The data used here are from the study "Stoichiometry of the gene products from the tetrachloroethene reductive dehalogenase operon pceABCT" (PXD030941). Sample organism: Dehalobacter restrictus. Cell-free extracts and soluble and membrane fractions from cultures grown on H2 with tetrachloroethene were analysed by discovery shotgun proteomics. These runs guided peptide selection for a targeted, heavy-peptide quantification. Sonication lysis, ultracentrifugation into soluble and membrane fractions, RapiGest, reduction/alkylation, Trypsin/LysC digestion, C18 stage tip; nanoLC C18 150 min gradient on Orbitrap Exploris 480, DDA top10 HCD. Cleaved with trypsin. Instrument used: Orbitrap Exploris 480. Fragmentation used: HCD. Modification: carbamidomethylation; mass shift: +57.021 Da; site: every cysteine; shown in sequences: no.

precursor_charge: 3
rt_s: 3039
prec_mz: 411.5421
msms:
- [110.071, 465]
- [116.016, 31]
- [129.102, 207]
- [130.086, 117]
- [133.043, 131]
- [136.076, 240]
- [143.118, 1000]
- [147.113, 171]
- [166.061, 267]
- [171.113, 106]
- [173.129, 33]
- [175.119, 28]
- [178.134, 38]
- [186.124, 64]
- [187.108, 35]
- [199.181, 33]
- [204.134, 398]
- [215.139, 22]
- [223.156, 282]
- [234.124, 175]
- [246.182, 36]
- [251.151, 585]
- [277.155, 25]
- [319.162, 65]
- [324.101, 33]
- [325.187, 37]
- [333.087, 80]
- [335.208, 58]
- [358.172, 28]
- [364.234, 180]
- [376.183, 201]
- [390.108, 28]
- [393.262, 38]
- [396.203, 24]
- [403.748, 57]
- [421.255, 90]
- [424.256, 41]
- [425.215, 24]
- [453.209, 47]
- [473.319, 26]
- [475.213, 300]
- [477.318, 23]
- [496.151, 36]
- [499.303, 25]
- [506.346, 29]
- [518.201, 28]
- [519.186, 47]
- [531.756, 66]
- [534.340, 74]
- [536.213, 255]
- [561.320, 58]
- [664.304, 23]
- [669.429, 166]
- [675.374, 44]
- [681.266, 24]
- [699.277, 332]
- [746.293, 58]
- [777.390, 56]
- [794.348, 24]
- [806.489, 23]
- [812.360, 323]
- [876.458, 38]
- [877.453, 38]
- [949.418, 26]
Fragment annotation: 110.071 H immonium, 129.102 y1-H2O, 130.086 y1-NH3, 133.043 C(cam) immonium, 136.076 Y immonium, 143.118 a2, 147.113 y1, 171.113 b2, 186.124 y2-H2O, 187.108 y2-NH3, 204.134 y2, 223.156 int. IH-CO, 251.151 int. IH, 277.155 int. IY, 319.162 y3, 324.101 int. YC, 333.087 int. CGD, 358.172 y4-H2O, 364.234 int. LIH, 376.183 y4, 390.108 int. CGDG, 393.262 a4, 421.255 b4, 475.213 y8^2+, 477.318 int. LIHI, 496.151 int. YCGD, 506.346 a5, 518.201 y5-H2O, 519.186 y5-NH3, 531.756 y9^2+, 534.340 b5, 536.213 y5, 681.266 y6-H2O, 699.277 y6, 794.348 y7-H2O, 812.360 y7, 949.418 y8
ID: GLIHIYCGDGK
Match confidence: secure, 99%
Molecular formula: C54H85N15O16S; Intensity explained: 80%; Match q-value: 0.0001; Precursor neutral mass: 1231.604 Da